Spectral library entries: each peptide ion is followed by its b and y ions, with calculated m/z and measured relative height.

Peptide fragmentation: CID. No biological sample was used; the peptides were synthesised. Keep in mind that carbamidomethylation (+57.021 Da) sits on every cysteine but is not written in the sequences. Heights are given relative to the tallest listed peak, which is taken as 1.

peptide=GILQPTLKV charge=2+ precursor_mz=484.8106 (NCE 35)
171.113 = 0.122 (b2)
246.181 = 0.133 (y2)
279.186 = 0.001 (y5^2)
284.197 = 0.342 (b3)
343.216 = 0.016 (y6^2)
359.265 = 0.024 (y3)
399.758 = 0.875 (y7^2)
412.255 = 0.615 (b4)
426.271 = 0.354 (b8^2)
456.300 = 0.039 (y8^2)
460.313 = 0.012 (y4)
509.308 = 0.014 (b5)
557.366 = 1.000 (y5)
610.356 = 0.027 (b6)
685.424 = 0.513 (y6)
723.440 = 0.287 (b7)
798.508 = 0.439 (y7)
851.535 = 0.231 (b8)

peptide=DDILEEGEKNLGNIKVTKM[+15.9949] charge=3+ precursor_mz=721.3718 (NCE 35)
231.061 = 0.031 (b2)
294.148 = 0.056 (y2)
311.683 = 0.029 (y5^2)
344.145 = 0.237 (b3)
368.225 = 0.027 (y6^2)
395.196 = 0.072 (y3)
425.247 = 0.031 (y7^2)
453.758 = 0.057 (y8^2)
457.229 = 0.129 (b4)
494.264 = 0.159 (y4)
510.300 = 0.059 (y9^2)
515.240 = 0.024 (b9^2)
567.321 = 0.061 (y10^2)
572.262 = 0.067 (b10^2)
586.272 = 0.152 (b5)
622.359 = 0.330 (y5)
628.804 = 0.042 (b11^2)
631.368 = 0.268 (y11^2)
657.315 = 0.059 (b12^2)
695.890 = 0.089 (y12^2)
714.336 = 0.018 (b13^2)
735.443 = 0.060 (y6)
770.878 = 0.200 (b14^2)
772.336 = 0.067 (b7)
788.922 = 0.599 (y14^2)
849.486 = 0.076 (y7)
853.443 = 1.000 (y15^2)
884.460 = 0.196 (b16^2)
901.379 = 0.211 (b8)
906.508 = 0.230 (y8)
909.985 = 0.951 (y16^2)
934.984 = 0.070 (b17^2)
966.527 = 0.109 (y17^2)
999.031 = 0.798 (b18^2)
1019.592 = 0.066 (y9)
1024.041 = 0.005 (y18^2)
1029.474 = 0.037 (b9)
1133.635 = 0.031 (y10)
1143.516 = 0.085 (b10)
1256.600 = 0.033 (b11)
1261.730 = 0.008 (y11)
1313.622 = 0.036 (b12)
1427.665 = 0.037 (b13)
1540.749 = 0.008 (b14)
1668.844 = 0.003 (b15)

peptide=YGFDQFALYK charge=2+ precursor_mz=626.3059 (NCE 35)
221.092 = 0.174 (b2)
310.176 = 0.487 (y2)
321.186 = 0.006 (y5^2)
368.160 = 0.124 (b3)
385.216 = 0.013 (y6^2)
423.260 = 0.359 (y3)
442.729 = 0.003 (y7^2)
483.187 = 0.458 (b4)
494.297 = 0.340 (y4)
516.263 = 0.551 (y8^2)
544.774 = 0.032 (y9^2)
611.246 = 0.131 (b5)
641.366 = 0.470 (y5)
758.314 = 0.091 (b6)
769.424 = 0.656 (y6)
829.352 = 0.155 (b7)
884.451 = 1.000 (y7)
942.436 = 0.360 (b8)
1031.520 = 0.569 (y8)
1088.541 = 0.402 (y9)
1105.499 = 0.235 (b9)

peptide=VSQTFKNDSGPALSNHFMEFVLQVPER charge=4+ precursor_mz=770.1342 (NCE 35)
250.645 = 0.004 (y4^2)
304.162 = 0.012 (y2)
314.674 = 0.036 (y5^2)
371.216 = 0.070 (y6^2)
401.214 = 0.462 (y3)
416.214 = 0.016 (b4)
420.751 = 0.015 (y7^2)
460.727 = 0.039 (b8^2)
494.285 = 0.029 (y8^2)
500.283 = 0.490 (y4)
504.243 = 0.005 (b9^2)
511.262 = 0.014 (y12^3)
532.754 = 0.015 (b10^2)
558.806 = 0.019 (y9^2)
563.282 = 0.002 (b5)
578.287 = 0.009 (y14^3)
581.280 = 0.008 (b11^2)
616.799 = 0.025 (b12^2)
624.326 = 0.013 (y10^2)
628.341 = 0.600 (y5)
639.661 = 0.062 (y16^3)
654.644 = 0.014 (b18^3)
673.341 = 0.061 (b13^2)
697.658 = 0.189 (b19^3)
697.860 = 0.189 (y11^2)
716.857 = 0.047 (b14^2)
741.425 = 0.588 (y6)
746.681 = 0.214 (b20^3)
796.386 = 0.013 (y21^3)
805.420 = 0.016 (b7)
817.398 = 0.404 (b22^3)
823.411 = 0.012 (y13^2)
840.494 = 0.057 (y7)
842.408 = 0.006 (b16^2)
860.085 = 0.430 (b23^3)
866.927 = 0.022 (y14^2)
893.107 = 1.000 (b24^3)
915.942 = 0.021 (b17^2)
921.790 = 0.038 (y24^3)
923.469 = 0.023 (y15^2)
925.458 = 0.033 (b25^3)
958.988 = 0.024 (y16^2)
964.476 = 0.029 (y25^3)
981.462 = 0.105 (b18^2)
987.562 = 0.038 (y8)
993.487 = 0.023 (y26^3)
1045.984 = 0.619 (b19^2)
1064.501 = 0.053 (b10)
1079.541 = 0.005 (y19^2)
1116.605 = 0.020 (y9)
1137.055 = 0.010 (y20^2)
1225.594 = 0.141 (b22^2)
1247.645 = 0.004 (y10)
1345.675 = 0.008 (b13)
1394.714 = 0.003 (y11)
1452.205 = 0.002 (b26^2)

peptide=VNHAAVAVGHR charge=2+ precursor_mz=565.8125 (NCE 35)
175.119 = 0.024 (y1)
214.119 = 0.013 (b2)
270.156 = 0.010 (y5^2)
312.178 = 0.038 (y2)
319.690 = 0.011 (y6^2)
332.182 = 0.002 (b7^2)
351.178 = 0.264 (b3)
355.209 = 0.004 (y7^2)
369.199 = 0.208 (y3)
422.215 = 0.232 (b4)
459.257 = 1.000 (y9^2)
468.268 = 0.148 (y4)
493.252 = 0.188 (b5)
516.278 = 0.149 (y10^2)
539.305 = 0.414 (y5)
592.320 = 0.182 (b6)
638.373 = 0.238 (y6)
663.357 = 0.145 (b7)
709.410 = 0.807 (y7)
762.426 = 0.176 (b8)
780.448 = 0.422 (y8)
819.447 = 0.047 (b9)
917.506 = 0.062 (y9)
956.506 = 0.038 (b10)

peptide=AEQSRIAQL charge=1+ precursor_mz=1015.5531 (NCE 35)
329.146 = 0.034 (b3)
331.198 = 0.010 (y3)
416.178 = 0.015 (b4)
444.282 = 0.007 (y4)
572.279 = 0.244 (b5)
600.383 = 0.044 (y5)
685.363 = 0.062 (b6)
687.415 = 0.076 (y6)
756.400 = 0.157 (b7)
815.473 = 1.000 (y7)
884.458 = 0.391 (b8)
944.516 = 0.010 (y8)

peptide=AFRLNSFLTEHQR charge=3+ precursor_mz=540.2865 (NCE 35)
152.092 = 0.003 (y2^2)
175.119 = 0.102 (y1)
188.111 = 0.003 (b3^2)
219.113 = 0.044 (b2)
220.622 = 0.103 (y3^2)
285.143 = 0.026 (y4^2)
303.178 = 0.208 (y2)
335.667 = 0.209 (y5^2)
345.190 = 0.060 (b6^2)
375.214 = 0.064 (b3)
392.209 = 0.160 (y6^2)
418.724 = 0.068 (b7^2)
440.236 = 0.520 (y3)
465.743 = 0.045 (y7^2)
475.266 = 0.147 (b8^2)
488.298 = 0.094 (b4)
509.259 = 0.230 (y8^2)
525.790 = 0.322 (b9^2)
566.281 = 0.044 (y9^2)
569.279 = 0.335 (y4)
590.311 = 0.033 (b10^2)
602.341 = 0.091 (b5)
658.841 = 0.187 (b11^2)
670.327 = 1.000 (y5)
689.373 = 0.244 (b6)
722.870 = 0.158 (b12^2)
774.408 = 0.035 (y12^2)
783.411 = 0.330 (y6)
836.441 = 0.443 (b7)
930.479 = 0.021 (y7)
949.525 = 0.183 (b8)
1017.511 = 0.005 (y8)
1050.573 = 0.025 (b9)
1179.616 = 0.075 (b10)
1316.675 = 0.001 (b11)

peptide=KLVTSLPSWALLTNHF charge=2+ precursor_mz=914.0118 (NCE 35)
303.145 = 0.034 (y2)
341.255 = 0.038 (b3)
417.188 = 0.026 (y3)
442.302 = 0.037 (b4)
501.264 = 0.025 (y8^2)
518.236 = 0.063 (y4)
529.334 = 0.041 (b5)
542.313 = 0.005 (b10^2)
593.306 = 0.009 (y10^2)
631.320 = 0.085 (y5)
642.419 = 0.453 (b6)
649.848 = 0.003 (y11^2)
655.398 = 0.003 (b12^2)
693.364 = 0.005 (y12^2)
705.921 = 0.006 (b13^2)
739.471 = 0.016 (b7)
744.404 = 0.089 (y6)
762.943 = 0.005 (b14^2)
793.422 = 0.007 (y14^2)
815.441 = 0.083 (y7)
826.503 = 0.020 (b8)
831.472 = 0.214 (b15^2)
1001.520 = 0.038 (y8)
1012.583 = 0.053 (b9)
1083.620 = 0.059 (b10)
1088.552 = 0.036 (y9)
1185.605 = 1.000 (y10)
1196.704 = 0.082 (b11)
1298.689 = 0.093 (y11)
1309.788 = 0.086 (b12)
1385.721 = 0.089 (y12)
1410.836 = 0.036 (b13)
1486.769 = 0.113 (y13)
1524.878 = 0.046 (b14)
1585.837 = 0.054 (y14)
1698.921 = 0.013 (y15)

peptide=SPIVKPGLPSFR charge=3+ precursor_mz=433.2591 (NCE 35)
175.119 = 0.012 (y1)
185.092 = 0.123 (b2)
205.113 = 0.007 (y3^2)
253.640 = 0.375 (y4^2)
263.173 = 0.004 (b5^2)
298.176 = 0.081 (b3)
310.182 = 0.008 (y5^2)
311.700 = 0.004 (b6^2)
322.187 = 0.023 (y2)
340.211 = 0.008 (b7^2)
387.219 = 0.035 (y7^2)
396.753 = 0.190 (b8^2)
397.245 = 0.149 (b4)
409.219 = 0.092 (y3)
445.279 = 0.014 (b9^2)
451.266 = 0.155 (y8^2)
500.801 = 0.374 (y9^2)
506.272 = 0.353 (y4)
525.340 = 0.011 (b5)
557.343 = 1.000 (y10^2)
562.329 = 0.018 (b11^2)
605.869 = 0.094 (y11^2)
619.356 = 0.005 (y5)
622.392 = 0.011 (b6)
676.378 = 0.007 (y6)
679.414 = 0.006 (b7)
773.430 = 0.144 (y7)
792.498 = 0.094 (b8)
901.525 = 0.004 (y8)
976.583 = 0.001 (b10)

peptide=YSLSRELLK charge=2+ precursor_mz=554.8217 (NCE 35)
251.103 = 0.065 (b2)
260.197 = 0.125 (y2)
304.164 = 0.006 (b5^2)
329.716 = 0.017 (y5^2)
364.187 = 0.012 (b3)
368.685 = 0.009 (b6^2)
373.232 = 0.127 (y6^2)
373.281 = 0.127 (y3)
425.227 = 0.058 (b7^2)
429.774 = 0.224 (y7^2)
451.219 = 0.029 (b4)
473.290 = 0.217 (y8^2)
481.769 = 0.039 (b8^2)
502.324 = 0.051 (y4)
607.320 = 0.052 (b5)
658.425 = 0.045 (y5)
736.362 = 0.238 (b6)
745.457 = 0.239 (y6)
849.446 = 0.497 (b7)
858.541 = 0.195 (y7)
945.573 = 0.112 (y8)
962.531 = 1.000 (b8)